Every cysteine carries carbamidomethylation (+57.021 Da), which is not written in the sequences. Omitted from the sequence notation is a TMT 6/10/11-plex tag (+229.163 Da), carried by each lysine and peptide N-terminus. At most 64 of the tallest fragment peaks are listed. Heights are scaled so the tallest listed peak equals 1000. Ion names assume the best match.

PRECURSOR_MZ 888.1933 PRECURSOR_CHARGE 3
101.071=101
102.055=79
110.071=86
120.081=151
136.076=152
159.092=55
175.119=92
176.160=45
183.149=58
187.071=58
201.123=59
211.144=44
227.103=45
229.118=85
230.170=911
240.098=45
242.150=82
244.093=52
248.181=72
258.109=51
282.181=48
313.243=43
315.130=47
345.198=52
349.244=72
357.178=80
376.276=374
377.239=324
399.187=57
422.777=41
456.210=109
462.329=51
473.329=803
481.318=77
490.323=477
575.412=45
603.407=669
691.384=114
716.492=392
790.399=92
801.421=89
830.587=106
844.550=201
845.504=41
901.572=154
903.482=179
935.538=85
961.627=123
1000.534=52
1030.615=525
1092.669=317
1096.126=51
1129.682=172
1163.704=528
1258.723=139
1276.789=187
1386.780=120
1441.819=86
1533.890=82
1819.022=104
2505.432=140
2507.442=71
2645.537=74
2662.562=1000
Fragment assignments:
m/z 2662.562: parent
m/z 230.170: tag ion
m/z 473.329: y2
m/z 603.407: b3
m/z 1163.704: y6
m/z 1030.615: b7
m/z 490.323: b2
m/z 716.492: b4
m/z 376.276: y1
m/z 377.239: b1
m/z 1092.669: y5
m/z 844.550: b5
m/z 1276.789: y7
m/z 1129.682: b8
m/z 901.572: b6
m/z 120.081: immonium F
m/z 1258.723: b9
m/z 961.627: y4
m/z 1386.780: b10
m/z 691.384: int(AMMK)
m/z 830.587: y3
m/z 1819.022: y12
m/z 101.071: immonium Q
m/z 229.118: int(EV)
m/z 1533.890: y9
m/z 242.150: int(LQ)
m/z 357.178: int(VEQ)
m/z 102.055: immonium E
m/z 481.318: y4++
m/z 349.244: a1
m/z 201.123: int(EV-CO)
m/z 187.071: int(GE)
m/z 462.329: a2
m/z 258.109: int(EQ)
m/z 315.130: int(QGE)
m/z 575.412: a3
m/z 240.098: int(EQ-H2O)
Proposed peptide: FLILQGEVEQIAMMKPK - 99%
Precursor error: +0.4 ppm; Bonds covered: 16 of 16; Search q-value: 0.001; Source protein: Structural maintenance of chromosomes protein 4 (SMC4, Q9NTJ3); Order not shown by the fragments: none

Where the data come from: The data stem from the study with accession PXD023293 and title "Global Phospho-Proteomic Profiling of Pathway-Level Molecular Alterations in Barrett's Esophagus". The sample was prepared from Homo sapiens. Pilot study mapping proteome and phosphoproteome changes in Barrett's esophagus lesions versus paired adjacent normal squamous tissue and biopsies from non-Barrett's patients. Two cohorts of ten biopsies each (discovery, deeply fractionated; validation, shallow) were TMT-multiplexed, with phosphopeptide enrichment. Sample conditions: material: esophageal biopsy; multiplexed: Barrett's esophagus, paired adjacent normal and non-Barrett's control biopsies. The digesting enzyme was trypsin. The mass spectrometer used for acquisition was Q Exactive HF-X. Processing: isotope clusters collapsed and converted to charge 1; other peaks left as measured.